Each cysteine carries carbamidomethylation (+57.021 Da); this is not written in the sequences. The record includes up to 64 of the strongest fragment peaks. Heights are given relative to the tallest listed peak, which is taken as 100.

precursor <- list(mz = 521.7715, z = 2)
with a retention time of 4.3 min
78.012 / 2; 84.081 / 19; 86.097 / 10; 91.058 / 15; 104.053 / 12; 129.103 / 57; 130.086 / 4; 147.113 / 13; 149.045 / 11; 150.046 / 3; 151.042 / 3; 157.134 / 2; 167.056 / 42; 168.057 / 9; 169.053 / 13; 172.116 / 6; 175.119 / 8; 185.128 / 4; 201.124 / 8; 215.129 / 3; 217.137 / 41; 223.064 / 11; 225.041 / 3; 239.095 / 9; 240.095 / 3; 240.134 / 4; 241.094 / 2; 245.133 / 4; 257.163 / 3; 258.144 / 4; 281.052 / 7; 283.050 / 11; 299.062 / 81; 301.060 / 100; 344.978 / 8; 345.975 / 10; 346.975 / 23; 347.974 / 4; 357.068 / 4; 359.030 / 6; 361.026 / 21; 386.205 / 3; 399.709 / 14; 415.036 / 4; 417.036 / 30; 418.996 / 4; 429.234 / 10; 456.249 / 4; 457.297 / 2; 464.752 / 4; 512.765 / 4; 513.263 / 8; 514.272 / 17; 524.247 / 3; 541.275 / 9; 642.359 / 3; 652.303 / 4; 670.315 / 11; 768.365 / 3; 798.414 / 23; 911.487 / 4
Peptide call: MIKEHEQK (99%)
PTMs: none
Elemental formula: C44H75N13O14S
Mass error: +0.7 ppm
Backbone bonds with an ion: 6 of 7
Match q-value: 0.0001
Measured neutral mass: 1041.528 Da
Annotation:
y1: 147.11
y4: 541.28
y5: 670.32
y6: 798.41
y6 2+: 399.71
y7: 911.49
y7 2+: 456.25
b2: 245.13
b6: 768.37
y1-H2O: 129.10
y1-NH3: 130.09
y2-H2O: 257.16
y2-NH3: 258.14
y3-H2O: 386.21
y4-NH3: 524.25
y5-H2O: 652.30
a2: 217.14
precursor-H2O 2+: 512.77
precursor-NH3 2+: 513.26
Imm-K-NH3: 84.08
Imm-L/I: 86.10
Imm-M: 104.05

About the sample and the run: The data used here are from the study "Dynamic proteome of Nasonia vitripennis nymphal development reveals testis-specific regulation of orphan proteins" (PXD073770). The origin of the sample is Nasonia vitripennis. The enzyme used for digestion was trypsin. Run on Q Exactive HF.